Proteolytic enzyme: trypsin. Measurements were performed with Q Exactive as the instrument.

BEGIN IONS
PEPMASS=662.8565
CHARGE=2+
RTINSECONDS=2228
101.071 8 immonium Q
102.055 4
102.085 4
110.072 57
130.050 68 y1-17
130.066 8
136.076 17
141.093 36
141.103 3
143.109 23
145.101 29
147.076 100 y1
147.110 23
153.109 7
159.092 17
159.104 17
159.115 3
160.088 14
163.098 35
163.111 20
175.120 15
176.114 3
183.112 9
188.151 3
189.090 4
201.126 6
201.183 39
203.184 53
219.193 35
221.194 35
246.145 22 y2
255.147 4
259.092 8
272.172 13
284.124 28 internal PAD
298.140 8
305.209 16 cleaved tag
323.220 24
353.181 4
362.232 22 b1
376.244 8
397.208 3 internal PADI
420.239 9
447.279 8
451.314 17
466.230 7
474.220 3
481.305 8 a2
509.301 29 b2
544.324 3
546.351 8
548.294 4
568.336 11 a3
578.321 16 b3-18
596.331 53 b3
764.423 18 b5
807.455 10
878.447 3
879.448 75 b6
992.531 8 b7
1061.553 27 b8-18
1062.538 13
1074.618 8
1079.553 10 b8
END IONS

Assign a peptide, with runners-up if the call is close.
(itraq8)-GFSPADISVQ, probability 0.99